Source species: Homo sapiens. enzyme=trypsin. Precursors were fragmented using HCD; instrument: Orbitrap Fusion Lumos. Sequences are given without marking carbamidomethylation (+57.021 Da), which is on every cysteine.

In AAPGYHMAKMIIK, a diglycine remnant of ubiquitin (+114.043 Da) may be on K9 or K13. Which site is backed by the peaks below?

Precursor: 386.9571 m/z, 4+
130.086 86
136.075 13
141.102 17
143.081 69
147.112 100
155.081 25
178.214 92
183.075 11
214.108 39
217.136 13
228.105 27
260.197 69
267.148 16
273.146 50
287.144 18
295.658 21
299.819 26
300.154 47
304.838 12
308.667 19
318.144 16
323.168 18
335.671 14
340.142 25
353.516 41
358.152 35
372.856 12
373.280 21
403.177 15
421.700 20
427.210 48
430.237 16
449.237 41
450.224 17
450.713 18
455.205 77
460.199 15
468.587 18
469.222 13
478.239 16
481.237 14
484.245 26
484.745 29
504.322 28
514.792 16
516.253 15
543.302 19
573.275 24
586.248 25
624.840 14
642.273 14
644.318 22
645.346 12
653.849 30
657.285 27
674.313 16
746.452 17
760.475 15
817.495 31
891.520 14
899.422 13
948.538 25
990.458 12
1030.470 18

The ion evidence from y1 at 147.112, y2 at 260.197 and y4 at 504.322 matches a modified K9 and not a modification on K13. Site assignment: K9 (AAPGYHMAK[+114.0429]MIIK).

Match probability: 0.99
Ion assignments:
mz,ion
130.086,y1-NH3
136.075,Y immonium
143.081,b2
147.112,y1
260.197,y2
318.144,int PGY
340.142,int HMA
358.152,int GYH
373.280,y3
455.205,int PGYH
504.322,y4
543.302,y8^2
586.248,int PGYHM
624.840,y9^2
657.285,int PGYHMA
746.452,y5
817.495,y6
948.538,y7